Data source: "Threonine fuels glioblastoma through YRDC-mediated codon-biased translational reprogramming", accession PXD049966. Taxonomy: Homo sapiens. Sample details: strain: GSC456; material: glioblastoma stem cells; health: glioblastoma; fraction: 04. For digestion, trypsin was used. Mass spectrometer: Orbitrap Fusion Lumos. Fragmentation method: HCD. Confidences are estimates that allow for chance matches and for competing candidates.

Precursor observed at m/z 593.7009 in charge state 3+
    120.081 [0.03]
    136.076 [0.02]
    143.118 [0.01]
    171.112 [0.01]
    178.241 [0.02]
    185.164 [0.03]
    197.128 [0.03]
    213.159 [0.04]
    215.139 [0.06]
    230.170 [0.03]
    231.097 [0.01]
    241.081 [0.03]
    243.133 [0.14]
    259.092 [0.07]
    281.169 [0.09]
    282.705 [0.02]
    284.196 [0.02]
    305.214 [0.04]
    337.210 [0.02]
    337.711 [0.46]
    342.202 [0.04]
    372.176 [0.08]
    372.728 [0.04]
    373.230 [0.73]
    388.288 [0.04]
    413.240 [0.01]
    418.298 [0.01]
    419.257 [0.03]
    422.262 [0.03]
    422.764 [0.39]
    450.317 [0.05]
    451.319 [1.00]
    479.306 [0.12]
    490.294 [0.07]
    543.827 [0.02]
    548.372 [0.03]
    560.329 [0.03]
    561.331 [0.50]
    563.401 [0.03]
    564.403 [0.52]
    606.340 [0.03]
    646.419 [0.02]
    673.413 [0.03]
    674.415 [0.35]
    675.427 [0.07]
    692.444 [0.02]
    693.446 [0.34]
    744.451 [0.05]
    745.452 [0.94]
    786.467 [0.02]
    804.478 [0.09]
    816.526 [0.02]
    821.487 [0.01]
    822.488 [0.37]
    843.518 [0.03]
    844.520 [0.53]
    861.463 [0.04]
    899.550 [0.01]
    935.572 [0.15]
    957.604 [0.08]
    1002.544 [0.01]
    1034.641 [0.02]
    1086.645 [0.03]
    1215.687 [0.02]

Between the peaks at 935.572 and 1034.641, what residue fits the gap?
Gap of 99.069 observed, consistent with residue mass 99.068 for valine (V).

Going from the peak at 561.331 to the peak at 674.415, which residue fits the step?
For a gap of 113.084, the match is leucine or isoleucine (L/I), with residue mass 113.084.

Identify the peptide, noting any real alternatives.
1) (tmtpro)-NAAIAVLEELK(tmtpro), almost certain

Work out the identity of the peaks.
143.118 int AV-CO; 171.112 int AV; 185.164 int VL-CO; 213.159 int VL; 215.139 int LE-CO; 231.097 int EE-CO; 241.081 int EE-H2O; 243.133 int LE; 259.092 int EE; 282.705 y2^2; 284.196 int IAV; 305.214 intact tag; 342.202 int VLE; 372.176 int LEE; 413.240 int AVLE; 419.257 b1; 451.319 y1; 490.294 b2; 561.331 b3; 564.403 y2; 646.419 a4; 674.415 b4; 693.446 y3; 745.452 b5; 804.478 y4-H2O; 816.526 a6; 822.488 y4; 844.520 b6; 935.572 y5; 957.604 b7; 1034.641 y6; 1086.645 b8; 1215.687 b9

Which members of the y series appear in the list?
y1, y2, y3, y4, y5 and y6.